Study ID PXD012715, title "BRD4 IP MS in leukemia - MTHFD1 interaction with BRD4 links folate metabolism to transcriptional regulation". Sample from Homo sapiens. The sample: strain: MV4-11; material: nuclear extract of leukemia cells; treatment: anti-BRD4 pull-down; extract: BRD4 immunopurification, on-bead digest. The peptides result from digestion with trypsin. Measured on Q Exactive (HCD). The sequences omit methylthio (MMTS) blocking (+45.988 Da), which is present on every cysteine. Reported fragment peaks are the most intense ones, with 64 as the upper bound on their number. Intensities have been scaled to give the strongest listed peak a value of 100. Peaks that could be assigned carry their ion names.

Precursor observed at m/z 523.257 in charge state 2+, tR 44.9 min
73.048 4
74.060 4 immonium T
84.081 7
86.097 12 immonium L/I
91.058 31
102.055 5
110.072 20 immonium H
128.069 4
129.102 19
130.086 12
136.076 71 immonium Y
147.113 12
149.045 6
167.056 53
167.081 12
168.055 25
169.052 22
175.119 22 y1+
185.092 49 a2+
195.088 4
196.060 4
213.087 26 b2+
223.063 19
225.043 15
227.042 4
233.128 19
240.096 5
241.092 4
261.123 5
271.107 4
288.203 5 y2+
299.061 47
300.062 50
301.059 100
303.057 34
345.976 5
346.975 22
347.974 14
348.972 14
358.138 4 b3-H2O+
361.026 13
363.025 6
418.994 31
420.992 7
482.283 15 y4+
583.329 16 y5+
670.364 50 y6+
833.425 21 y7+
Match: DPYSTGHLR
ID confidence: 99%
Theoretical neutral mass: 1044.4989 Da
Intensity explained: 33%
Source protein: Bromodomain-containing protein 4 (BRD4, O60885)
Protein's organism: Homo sapiens
Measured neutral mass: 1044.499 Da
Specificity: one end was not made by the enzyme
Order not fixed by the main ion series: D1-P2, G6-H7